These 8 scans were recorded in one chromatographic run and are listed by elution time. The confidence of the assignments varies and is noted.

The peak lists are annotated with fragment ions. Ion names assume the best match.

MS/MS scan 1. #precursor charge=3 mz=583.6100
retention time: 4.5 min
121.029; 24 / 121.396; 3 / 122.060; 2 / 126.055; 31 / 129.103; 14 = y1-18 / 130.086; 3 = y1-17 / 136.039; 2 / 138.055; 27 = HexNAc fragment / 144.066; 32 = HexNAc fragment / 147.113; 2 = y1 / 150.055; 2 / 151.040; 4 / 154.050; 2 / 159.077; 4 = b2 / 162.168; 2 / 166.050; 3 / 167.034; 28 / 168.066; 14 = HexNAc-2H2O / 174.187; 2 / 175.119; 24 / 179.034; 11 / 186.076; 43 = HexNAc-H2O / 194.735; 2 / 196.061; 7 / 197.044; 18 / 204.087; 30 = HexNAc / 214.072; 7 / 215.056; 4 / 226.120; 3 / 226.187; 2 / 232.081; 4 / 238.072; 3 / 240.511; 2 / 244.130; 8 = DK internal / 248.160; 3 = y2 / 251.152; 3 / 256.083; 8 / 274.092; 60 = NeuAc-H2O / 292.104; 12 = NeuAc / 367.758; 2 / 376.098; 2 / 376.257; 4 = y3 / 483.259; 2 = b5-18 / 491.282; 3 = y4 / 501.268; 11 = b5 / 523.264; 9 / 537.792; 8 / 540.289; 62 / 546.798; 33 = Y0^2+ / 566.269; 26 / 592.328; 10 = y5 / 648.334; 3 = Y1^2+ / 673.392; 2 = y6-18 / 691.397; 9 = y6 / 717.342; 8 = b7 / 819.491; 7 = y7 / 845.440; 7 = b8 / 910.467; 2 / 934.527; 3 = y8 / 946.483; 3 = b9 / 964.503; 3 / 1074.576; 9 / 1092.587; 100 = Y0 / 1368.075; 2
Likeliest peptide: SADKVTDKTK + O-linked sugar of composition HexNAc1Hex1NeuAc1 (+656.228 Da) (site open)
ID confidence: very likely

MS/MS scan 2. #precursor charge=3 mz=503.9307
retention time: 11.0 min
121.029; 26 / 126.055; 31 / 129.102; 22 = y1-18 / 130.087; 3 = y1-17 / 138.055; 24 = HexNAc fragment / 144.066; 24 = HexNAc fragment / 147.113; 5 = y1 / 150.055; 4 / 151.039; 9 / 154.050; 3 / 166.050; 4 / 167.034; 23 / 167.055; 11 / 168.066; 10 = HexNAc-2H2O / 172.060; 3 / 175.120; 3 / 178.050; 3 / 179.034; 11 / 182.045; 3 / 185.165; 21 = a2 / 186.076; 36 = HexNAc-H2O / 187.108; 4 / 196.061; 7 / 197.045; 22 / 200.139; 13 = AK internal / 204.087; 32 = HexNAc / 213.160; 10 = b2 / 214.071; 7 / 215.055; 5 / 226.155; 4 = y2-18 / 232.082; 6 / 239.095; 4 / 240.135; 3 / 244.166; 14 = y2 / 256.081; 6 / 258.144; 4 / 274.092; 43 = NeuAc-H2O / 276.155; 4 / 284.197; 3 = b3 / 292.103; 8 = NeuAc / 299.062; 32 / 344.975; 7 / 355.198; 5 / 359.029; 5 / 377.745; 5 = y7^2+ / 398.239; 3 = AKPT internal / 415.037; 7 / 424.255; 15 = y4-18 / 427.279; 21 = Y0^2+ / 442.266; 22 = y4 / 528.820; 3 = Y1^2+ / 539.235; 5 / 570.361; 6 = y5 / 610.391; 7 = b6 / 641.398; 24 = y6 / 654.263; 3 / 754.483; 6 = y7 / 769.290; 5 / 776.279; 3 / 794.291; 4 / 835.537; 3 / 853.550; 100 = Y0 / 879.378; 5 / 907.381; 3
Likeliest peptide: VLAKPT(O-HexNAc1Hex1NeuAc1)PK
ID confidence: very likely
Modified residues: O-linked sugar of composition HexNAc1Hex1NeuAc1 on T6
Bond coverage: 6 of 7
Taxon: Homo sapiens

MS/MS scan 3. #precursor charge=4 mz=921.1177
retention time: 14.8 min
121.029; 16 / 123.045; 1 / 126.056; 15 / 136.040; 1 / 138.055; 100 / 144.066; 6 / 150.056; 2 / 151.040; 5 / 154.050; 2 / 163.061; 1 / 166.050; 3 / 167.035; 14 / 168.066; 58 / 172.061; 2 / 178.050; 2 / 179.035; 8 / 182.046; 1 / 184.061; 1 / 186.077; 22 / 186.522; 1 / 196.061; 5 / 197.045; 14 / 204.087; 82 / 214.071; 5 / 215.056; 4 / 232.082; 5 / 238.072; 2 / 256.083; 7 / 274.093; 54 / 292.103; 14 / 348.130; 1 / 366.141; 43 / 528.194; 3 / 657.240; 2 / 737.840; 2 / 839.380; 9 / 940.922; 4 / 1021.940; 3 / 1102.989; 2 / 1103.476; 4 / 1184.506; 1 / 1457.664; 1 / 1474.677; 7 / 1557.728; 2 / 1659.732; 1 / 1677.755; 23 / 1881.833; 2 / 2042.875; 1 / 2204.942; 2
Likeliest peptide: no confident match

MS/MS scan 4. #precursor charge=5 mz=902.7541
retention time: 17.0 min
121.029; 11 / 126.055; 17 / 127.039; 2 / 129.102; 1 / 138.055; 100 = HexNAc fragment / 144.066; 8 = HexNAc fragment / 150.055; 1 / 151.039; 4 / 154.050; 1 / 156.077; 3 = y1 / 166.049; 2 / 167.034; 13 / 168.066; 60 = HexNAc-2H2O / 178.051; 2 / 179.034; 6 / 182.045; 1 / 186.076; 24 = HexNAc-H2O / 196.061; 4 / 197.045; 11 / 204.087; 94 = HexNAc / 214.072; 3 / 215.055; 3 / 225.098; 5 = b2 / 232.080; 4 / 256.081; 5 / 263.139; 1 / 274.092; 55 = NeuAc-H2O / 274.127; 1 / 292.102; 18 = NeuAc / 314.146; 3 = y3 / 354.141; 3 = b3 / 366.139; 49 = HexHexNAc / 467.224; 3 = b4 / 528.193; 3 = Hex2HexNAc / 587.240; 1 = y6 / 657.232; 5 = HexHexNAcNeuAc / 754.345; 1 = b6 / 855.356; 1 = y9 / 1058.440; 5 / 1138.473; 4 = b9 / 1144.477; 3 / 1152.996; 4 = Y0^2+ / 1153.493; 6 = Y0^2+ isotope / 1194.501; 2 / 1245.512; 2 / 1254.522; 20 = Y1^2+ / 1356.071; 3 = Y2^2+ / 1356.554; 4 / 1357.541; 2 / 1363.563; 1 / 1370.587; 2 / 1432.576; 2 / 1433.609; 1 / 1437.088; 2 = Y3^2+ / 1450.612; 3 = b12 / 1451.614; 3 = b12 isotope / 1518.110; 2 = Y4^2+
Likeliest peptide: SHEIWTHSC(cam)PQSPGN(HexNAc4Hex5NeuAc2)GTDASH
ID confidence: very likely
Modified residues: carbamidomethylation on C9 and an N-glycan of composition HexNAc4Hex5NeuAc2 on N15
Bond coverage: 9 of 20
Taxon: Homo sapiens

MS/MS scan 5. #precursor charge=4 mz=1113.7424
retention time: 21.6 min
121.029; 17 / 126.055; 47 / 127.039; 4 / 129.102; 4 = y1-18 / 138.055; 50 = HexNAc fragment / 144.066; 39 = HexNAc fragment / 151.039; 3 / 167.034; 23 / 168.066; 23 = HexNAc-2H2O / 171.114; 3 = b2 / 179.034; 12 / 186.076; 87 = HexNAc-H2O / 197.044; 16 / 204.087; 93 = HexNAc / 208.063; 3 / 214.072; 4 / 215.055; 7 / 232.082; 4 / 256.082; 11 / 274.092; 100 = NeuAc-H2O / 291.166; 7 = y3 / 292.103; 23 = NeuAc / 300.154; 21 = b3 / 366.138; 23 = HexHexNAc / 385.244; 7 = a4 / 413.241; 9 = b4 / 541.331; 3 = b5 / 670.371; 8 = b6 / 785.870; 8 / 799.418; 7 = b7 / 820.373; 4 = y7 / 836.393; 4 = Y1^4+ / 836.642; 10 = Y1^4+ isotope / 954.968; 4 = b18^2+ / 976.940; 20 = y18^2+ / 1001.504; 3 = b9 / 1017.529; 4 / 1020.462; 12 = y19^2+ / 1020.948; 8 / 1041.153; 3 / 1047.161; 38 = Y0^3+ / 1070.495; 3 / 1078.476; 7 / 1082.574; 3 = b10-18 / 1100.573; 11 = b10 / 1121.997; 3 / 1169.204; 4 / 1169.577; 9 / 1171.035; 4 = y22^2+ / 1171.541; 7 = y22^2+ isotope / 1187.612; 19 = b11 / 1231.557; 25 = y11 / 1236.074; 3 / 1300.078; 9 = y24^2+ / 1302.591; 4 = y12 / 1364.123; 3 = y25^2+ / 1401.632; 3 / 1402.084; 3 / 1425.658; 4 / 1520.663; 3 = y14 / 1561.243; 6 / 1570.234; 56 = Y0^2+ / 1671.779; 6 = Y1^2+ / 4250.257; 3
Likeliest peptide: IGEIKEETTVSPPHTSMAPAQDEERDSGK with O-linked sugar of composition HexNAc2Hex2NeuAc2 (+1312.455 Da) (unlocalised)
ID confidence: very likely

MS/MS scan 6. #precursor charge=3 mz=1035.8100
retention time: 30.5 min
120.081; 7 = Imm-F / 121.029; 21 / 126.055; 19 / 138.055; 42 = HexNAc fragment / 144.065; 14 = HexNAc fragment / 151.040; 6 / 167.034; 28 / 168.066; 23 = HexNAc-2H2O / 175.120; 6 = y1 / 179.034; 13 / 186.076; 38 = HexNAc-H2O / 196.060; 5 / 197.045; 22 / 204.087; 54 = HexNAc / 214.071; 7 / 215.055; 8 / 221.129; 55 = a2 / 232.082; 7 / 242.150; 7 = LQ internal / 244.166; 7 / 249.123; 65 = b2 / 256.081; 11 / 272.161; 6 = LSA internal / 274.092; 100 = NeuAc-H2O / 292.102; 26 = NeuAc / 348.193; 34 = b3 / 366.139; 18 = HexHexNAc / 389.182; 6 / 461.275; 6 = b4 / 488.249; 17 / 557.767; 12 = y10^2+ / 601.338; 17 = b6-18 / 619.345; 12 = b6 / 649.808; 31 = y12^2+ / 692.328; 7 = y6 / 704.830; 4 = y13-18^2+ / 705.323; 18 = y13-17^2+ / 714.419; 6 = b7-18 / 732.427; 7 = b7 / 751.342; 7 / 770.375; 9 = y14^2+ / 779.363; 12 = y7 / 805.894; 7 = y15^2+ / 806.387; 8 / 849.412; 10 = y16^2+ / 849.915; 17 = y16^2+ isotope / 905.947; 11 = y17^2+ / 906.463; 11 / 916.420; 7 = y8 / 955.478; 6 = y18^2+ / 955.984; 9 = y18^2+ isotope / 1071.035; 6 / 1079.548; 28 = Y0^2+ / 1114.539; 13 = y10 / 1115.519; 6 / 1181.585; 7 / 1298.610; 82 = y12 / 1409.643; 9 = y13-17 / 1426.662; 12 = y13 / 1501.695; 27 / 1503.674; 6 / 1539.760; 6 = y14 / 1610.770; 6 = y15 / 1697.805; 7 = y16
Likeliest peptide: TFVLSALQPSPTHSSSNTQR with O-linked sugar of composition HexNAc1Hex1NeuAc2 (+947.323 Da); the site is not settled
ID confidence: very likely

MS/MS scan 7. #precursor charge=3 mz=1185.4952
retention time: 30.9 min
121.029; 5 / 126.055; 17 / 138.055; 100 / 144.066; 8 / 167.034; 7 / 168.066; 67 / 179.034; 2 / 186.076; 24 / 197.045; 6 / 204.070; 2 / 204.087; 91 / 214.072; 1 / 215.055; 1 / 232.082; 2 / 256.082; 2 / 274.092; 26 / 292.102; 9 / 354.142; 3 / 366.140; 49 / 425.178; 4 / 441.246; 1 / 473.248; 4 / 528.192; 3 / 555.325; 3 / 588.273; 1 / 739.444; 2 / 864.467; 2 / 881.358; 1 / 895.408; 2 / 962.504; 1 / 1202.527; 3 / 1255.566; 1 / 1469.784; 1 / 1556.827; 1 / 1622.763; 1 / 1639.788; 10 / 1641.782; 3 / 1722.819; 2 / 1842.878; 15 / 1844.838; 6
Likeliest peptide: not identified

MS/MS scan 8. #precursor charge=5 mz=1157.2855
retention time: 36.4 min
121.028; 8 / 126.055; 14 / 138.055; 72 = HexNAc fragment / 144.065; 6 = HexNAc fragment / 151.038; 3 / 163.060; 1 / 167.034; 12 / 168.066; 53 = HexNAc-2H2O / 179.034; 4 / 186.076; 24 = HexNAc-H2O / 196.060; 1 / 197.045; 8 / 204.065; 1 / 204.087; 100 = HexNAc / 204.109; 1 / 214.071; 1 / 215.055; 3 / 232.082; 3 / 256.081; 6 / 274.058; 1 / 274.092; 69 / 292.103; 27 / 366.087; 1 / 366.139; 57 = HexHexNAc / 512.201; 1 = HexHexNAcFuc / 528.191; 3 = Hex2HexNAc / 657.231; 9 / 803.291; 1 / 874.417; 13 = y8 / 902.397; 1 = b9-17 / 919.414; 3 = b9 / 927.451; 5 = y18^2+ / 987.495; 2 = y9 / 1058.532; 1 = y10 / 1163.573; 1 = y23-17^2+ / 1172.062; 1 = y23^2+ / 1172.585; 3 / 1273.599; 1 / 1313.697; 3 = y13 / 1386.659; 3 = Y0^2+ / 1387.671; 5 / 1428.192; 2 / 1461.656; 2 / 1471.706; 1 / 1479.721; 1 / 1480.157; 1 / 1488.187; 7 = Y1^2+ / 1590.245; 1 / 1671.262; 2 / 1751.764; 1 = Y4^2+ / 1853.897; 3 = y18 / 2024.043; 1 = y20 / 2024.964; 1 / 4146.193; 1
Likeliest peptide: NISDGFDGIPDNVDAALALPAHSYSGR, glycosylated (about 3010 Da of glycan, composition uncertain)
ID confidence: very likely

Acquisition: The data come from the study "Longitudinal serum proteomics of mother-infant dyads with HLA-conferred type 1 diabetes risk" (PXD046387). The specimen is from Homo sapiens. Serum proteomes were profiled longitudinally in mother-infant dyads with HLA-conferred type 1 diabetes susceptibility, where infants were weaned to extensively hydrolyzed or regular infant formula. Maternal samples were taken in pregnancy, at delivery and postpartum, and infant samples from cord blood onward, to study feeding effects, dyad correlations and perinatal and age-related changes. Recorded for this sample: material: serum; clinical group: HLA-conferred type 1 diabetes risk. Peptides were produced with trypsin as the protease. Acquisition details: instrument Q Exactive HF, fragmentation HCD.